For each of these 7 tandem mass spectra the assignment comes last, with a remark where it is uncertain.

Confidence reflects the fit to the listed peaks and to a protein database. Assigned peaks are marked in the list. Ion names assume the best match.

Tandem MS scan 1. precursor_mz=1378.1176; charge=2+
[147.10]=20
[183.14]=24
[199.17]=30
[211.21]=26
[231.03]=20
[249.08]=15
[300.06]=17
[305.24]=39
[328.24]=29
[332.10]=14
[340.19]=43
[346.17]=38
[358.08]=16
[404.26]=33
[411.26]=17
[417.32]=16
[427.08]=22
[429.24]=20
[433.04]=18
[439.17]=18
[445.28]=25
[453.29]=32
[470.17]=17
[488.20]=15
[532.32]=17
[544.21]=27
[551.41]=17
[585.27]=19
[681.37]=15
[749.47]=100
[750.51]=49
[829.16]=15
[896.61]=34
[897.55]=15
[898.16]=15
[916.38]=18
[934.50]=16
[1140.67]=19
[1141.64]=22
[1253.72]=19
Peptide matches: not identified

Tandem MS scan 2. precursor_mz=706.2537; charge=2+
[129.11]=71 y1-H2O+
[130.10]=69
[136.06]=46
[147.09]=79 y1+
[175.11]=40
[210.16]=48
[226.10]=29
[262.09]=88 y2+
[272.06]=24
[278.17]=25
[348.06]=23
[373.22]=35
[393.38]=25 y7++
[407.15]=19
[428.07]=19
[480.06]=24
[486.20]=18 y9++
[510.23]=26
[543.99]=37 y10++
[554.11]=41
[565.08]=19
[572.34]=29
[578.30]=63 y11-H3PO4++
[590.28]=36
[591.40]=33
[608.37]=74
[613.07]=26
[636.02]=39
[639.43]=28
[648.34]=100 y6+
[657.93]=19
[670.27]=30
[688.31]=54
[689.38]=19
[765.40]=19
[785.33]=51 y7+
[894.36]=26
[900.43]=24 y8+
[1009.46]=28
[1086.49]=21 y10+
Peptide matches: {"ASS(+79.97)DADHGAEEDK": "probable", "AS(+79.97)SDADHGAEEDK": "outside chance"}
PTMs: phosphorylation on S3 | Residues the ladder does not order: A1-S3, G8-E11

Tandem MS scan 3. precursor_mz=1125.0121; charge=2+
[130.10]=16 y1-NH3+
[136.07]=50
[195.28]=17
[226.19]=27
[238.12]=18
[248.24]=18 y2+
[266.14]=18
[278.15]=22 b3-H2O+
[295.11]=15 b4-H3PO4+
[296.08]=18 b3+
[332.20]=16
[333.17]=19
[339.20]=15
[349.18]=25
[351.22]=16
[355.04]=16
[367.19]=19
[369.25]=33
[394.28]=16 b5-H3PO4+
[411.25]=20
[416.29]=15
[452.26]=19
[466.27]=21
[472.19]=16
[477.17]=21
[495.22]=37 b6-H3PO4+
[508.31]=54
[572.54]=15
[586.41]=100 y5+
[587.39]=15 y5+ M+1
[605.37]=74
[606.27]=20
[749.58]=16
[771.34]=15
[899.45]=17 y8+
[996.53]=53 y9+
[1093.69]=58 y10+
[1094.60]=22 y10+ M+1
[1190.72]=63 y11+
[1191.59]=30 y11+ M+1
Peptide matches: {"GAS(+79.97)PVTPSTT(+79.97)PPPPTDPQLTK": "uncertain", "GAS(+79.97)PVTPS(+79.97)TTPPPPTDPQLTK": "outside chance", "GASPVT(+79.97)PSTT(+79.97)PPPPTDPQLTK": "outside chance", "GAS(+79.97)PVTPST(+79.97)TPPPPTDPQLTK": "outside chance"}

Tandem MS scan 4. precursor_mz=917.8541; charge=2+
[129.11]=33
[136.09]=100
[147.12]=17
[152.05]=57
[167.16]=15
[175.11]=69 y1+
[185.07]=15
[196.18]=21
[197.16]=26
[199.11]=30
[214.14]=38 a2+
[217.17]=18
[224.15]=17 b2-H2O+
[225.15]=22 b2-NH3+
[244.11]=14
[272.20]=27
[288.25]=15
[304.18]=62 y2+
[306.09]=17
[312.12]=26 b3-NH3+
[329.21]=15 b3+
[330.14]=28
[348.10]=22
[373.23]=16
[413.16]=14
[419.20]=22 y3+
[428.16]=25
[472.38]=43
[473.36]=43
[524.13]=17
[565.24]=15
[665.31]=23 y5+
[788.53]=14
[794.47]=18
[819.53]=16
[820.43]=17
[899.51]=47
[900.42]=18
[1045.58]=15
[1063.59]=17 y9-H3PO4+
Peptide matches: {"QLSESESS(+79.97)LEMDDER": "uncertain", "QLSESES(+79.97)SLEMDDER": "outside chance", "QLSES(+79.97)ESSLEMDDER": "outside chance"}

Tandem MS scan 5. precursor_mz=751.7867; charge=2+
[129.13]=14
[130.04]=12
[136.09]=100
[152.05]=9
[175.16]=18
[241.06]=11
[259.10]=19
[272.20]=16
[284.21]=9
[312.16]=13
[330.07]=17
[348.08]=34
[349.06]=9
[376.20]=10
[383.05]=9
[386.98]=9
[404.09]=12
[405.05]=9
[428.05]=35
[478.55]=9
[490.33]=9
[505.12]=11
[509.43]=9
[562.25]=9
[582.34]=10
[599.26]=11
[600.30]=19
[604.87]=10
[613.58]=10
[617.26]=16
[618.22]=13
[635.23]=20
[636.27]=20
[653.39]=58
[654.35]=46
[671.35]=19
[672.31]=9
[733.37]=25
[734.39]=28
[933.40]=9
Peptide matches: no peptide assigned

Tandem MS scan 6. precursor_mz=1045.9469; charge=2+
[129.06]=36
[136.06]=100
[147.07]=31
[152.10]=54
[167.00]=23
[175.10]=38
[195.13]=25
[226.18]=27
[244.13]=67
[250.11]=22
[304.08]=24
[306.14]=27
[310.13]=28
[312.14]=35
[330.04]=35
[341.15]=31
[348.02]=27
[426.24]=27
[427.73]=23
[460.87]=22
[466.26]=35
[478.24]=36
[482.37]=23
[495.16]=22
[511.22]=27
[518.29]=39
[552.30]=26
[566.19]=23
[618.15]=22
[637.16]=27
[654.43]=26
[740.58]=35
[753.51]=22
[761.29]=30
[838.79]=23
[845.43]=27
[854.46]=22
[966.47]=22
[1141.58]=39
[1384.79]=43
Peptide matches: no reliable match

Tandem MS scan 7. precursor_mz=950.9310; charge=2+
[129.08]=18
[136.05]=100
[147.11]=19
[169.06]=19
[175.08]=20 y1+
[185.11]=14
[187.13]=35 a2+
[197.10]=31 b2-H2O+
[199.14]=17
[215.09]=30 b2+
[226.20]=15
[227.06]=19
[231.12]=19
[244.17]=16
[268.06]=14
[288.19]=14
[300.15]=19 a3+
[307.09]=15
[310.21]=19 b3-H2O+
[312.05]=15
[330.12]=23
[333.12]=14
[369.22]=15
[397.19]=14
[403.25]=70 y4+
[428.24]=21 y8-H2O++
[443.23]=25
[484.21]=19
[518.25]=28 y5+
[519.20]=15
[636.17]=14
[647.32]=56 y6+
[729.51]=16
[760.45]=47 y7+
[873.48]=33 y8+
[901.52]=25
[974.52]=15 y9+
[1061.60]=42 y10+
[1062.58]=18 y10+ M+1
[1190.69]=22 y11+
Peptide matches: {"LTLTS(+79.97)DESTLIEDGNGR": "uncertain", "LTLT(+79.97)SDESTLIEDGNGR": "uncertain", "LT(+79.97)LTSDESTLIEDGNGR": "outside chance"}

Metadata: Origin (species): Mus musculus. Instrument | Orbitrap Fusion Lumos. The fragment scans are low resolution (about ±0.5 m/z).